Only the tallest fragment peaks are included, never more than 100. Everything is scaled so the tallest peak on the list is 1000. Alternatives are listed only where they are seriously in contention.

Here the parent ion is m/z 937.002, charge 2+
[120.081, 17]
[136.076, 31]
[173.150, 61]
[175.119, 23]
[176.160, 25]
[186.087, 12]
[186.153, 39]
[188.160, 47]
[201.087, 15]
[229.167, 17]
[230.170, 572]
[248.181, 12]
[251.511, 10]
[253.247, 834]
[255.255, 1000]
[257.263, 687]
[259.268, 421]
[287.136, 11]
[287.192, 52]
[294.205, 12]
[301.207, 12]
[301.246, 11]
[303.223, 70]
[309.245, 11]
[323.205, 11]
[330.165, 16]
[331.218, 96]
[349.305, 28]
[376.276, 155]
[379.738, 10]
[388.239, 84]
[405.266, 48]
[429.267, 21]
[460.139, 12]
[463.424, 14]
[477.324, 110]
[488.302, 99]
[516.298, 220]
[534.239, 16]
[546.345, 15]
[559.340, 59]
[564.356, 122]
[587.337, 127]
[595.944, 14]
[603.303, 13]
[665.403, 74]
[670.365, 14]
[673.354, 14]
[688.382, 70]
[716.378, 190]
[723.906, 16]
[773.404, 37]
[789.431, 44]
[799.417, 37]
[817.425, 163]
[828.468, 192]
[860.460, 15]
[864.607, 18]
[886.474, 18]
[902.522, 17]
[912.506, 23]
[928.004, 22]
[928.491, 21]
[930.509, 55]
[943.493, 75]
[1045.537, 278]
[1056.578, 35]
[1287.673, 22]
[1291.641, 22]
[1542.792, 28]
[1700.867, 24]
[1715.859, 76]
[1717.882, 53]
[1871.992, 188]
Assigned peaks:
| m/z | ion |
|---|---|
| 376.276 | y1 |
| 477.324 | y2 |
| 564.356 | y3 |
| 665.403 | y4 |
| 828.468 | y5 |
| 943.493 | y6 |
| 1056.578 | y7 |
| 1542.792 | y12 |
| 331.218 | b1 |
| 388.239 | b2 |
| 516.298 | b3 |
| 587.337 | b4 |
| 716.378 | b5 |
| 817.425 | b6 |
| 930.509 | b7 |
| 1045.537 | b8 |
| 546.345 | y3-H2O |
| 799.417 | b6-H2O |
| 912.506 | b7-H2O |
| 1291.641 | b10-H2O |
| 303.223 | a1 |
| 488.302 | a3 |
| 559.340 | a4 |
| 688.382 | a5 |
| 789.431 | a6 |
| 928.004 | precursor-H2O++ |
| 928.491 | precursor-NH3++ |
| 330.165 | internal TLD |
| 136.076 | immonium Y |
| 230.170 | intact tag |
Ranking:
1. (tmt)-TGQAETLDYTSTK(tmt) (prob. 99%)
Matched intensity: 44%
Protein: NADPH-dependent aldehyde reductase 1 (KIW84_040221, A0A9D4X4R2)
Position in protein: 189-201
Cleavage: one end was not made by the enzyme
Order not shown by the fragments: none

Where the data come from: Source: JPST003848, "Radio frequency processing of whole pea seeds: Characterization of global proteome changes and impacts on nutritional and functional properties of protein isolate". The sample was prepared from Lathyrus oleraceus subsp. oleraceus. Experimental condition: material: seed protein isolate. The protease used was trypsin. The mass spectrometer was Q Exactive.